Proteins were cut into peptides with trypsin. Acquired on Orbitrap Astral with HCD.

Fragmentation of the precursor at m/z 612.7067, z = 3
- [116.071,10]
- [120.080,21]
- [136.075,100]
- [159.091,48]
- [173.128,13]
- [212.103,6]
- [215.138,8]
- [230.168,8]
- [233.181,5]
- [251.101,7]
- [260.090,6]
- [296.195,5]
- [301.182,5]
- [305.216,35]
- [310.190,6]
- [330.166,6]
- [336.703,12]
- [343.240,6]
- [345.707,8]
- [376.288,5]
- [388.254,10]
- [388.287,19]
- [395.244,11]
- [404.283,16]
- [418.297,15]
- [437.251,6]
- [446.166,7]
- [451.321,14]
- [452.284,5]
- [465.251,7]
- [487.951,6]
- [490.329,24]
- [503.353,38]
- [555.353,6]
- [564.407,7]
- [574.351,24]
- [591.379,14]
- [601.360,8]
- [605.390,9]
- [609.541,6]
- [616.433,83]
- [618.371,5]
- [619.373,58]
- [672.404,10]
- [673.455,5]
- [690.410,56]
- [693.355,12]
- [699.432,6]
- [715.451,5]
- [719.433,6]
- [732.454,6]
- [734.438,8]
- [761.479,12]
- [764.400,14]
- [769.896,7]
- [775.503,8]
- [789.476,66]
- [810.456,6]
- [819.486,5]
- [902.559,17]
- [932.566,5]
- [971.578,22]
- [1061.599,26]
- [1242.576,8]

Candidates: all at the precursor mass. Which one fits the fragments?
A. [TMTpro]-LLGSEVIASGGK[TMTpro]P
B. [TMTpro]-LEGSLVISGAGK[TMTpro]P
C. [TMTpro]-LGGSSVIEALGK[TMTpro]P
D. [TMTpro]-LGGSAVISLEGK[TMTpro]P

Final answer: D, [TMTpro]-LGGSAVISLEGK[TMTpro]P.

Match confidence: 0.99
Ions assigned: y1 at 116.071, y3 at 605.390, y4 at 734.438, b1 at 418.297, b4 at 619.373, b5 at 690.410, b6 at 789.476, b7 at 902.559, b4-H2O at 601.360, b5-H2O at 672.404, b8-H2O at 971.578, a4 at 591.379, a6 at 761.479, SLE internal at 330.166, LEGK[TMTpro] internal at 732.454, cleaved tag at 305.216